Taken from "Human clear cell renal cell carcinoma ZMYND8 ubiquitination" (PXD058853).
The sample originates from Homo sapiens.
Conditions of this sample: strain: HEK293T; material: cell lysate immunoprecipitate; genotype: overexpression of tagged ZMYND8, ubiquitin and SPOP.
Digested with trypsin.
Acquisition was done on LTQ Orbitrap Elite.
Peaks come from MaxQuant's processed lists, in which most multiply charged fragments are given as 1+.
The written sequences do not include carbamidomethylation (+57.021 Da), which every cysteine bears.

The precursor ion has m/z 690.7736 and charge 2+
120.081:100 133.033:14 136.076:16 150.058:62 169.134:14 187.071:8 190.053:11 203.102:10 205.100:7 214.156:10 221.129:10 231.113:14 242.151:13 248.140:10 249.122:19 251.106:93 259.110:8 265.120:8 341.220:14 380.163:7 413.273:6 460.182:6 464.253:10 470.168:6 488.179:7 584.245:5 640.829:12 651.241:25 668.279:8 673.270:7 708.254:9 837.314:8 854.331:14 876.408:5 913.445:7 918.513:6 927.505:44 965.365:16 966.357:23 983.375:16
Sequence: QFDNYGEEFTM
Confidence: 99%
Calculated mass: 1379.5340 Da | Precursor mass error: -1.0 ppm | Share of listed intensity explained: 62% | Source protein: ATP-dependent RNA helicase DDX1 (DDX1, Q92499) | Residues: 178-188 | Organism: Homo sapiens | Order not shown by the fragments: Q1-E7
Annotation: immonium F (120.08), immonium Y (136.08), y1 (150.06), int GE (187.07), int FT-CO (221.13), int FT-H2O (231.11), a2 (248.14), int FT (249.12), y2 (251.11), b2-NH3 (259.11), y3-H2O (380.16), b4-NH3 (488.18), b5-NH3 (651.24), b7 (854.33), b8-H2O (965.37), b8 (983.38)